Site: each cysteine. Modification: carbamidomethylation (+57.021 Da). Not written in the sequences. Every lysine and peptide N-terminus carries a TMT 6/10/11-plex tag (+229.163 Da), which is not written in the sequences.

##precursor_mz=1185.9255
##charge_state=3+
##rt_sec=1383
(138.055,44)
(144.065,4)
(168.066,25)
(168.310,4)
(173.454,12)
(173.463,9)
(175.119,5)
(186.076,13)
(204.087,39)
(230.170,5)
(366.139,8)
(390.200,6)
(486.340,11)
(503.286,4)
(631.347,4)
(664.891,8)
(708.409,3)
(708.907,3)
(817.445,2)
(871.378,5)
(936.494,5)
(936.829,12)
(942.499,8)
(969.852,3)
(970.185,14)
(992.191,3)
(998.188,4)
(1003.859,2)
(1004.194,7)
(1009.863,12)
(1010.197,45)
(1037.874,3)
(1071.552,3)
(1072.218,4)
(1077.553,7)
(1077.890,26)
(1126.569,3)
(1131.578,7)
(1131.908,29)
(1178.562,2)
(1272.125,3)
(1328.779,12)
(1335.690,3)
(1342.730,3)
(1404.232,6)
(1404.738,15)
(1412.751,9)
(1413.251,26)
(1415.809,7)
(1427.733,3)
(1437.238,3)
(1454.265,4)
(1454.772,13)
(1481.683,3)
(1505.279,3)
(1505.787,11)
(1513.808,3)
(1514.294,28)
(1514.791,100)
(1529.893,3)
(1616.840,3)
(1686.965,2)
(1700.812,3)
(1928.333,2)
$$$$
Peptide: CLQN(+730.26)ETYSALSPGKSEDVVLR as its M+1 isotope (highly likely)
PTMs: an N-glycan of composition HexNAc2Hex2 on N4
Calculated mass: 3553.7486 Da
Share of listed intensity explained: 72%
From protein: Acrosin-binding protein (ACRBP, Q8NEB7)
Stretches of unproven order: N4-Y7, S8-L10, P12-K14, S15-D17, V18-L20
Marked peaks: 138.055 -> ox HexNAc fragment, 144.065 -> ox HexNAc fragment, 168.066 -> ox HexNAc-2H2O, 175.119 -> y1, 186.076 -> ox HexNAc-H2O, 204.087 -> ox HexNAc, 230.170 -> intact tag, 366.139 -> ox HexHexNAc, 390.200 -> b1, 486.340 -> y4, 503.286 -> b2, 631.347 -> b3, 664.891 -> y10 2+, 708.409 -> y11 2+, 708.907 -> y11 2+ isotope, 817.445 -> y7, 1009.863 -> Y1 3+, 1010.197 -> Y1 3+ isotope, 1077.553 -> Y2 3+, 1077.890 -> Y2 3+ isotope, 1131.578 -> Y3 3+, 1131.908 -> Y3 3+ isotope, 1328.779 -> y10, 1412.751 -> Y0 2+, 1413.251 -> Y0 2+ isotope, 1415.809 -> y11, 1514.294 -> Y1 2+, 1514.791 -> Y1 2+ isotope, 1686.965 -> y14

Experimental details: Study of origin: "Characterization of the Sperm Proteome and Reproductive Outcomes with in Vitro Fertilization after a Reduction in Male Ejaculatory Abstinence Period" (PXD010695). This sample is of Homo sapiens origin. Sample details: material: sperm from semen; clinical group: normal. Peptides were produced with trypsin as the protease. Spectra were recorded on Orbitrap Fusion using HCD fragmentation.